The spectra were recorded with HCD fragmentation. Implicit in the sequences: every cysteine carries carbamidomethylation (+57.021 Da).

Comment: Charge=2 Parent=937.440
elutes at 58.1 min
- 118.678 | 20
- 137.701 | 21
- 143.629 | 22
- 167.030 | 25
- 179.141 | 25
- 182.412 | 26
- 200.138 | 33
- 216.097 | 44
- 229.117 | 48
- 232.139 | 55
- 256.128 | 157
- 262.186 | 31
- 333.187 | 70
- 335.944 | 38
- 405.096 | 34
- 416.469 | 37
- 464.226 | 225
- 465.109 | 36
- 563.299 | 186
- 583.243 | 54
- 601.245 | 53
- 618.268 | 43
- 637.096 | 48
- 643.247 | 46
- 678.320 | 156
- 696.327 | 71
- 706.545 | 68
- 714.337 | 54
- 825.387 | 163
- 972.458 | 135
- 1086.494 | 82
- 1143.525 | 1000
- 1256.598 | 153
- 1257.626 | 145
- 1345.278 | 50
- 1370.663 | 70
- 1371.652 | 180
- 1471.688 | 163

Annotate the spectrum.
mz,ion
232.139,y2 +GR
333.187,y3 +T
464.226,y4 +M
563.299,y5 +V
678.320,y6 +D
825.387,y7 +F
972.458,y8 +F
1086.494,y9 +N
1143.525,y10 +G
1256.598,y11 +I
1370.663,y12 +N
1471.688,y13 +T
618.268,b6
256.128,b3-H2O
601.245,b6-NH3
714.337,b7-NH3
216.097,int(TN)
229.117,int(VE)

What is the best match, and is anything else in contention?
* SSVETNIGNFFDVMTGR [secure]

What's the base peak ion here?
You are looking at y10 at m/z 1143.525, which corresponds to the last 10 residues (GNFFDVMTGR), charge 1+.

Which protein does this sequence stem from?
Complement C1q tumor necrosis factor-related protein 3 (C1QTNF3, Q9BXJ4), residues 138 to 154.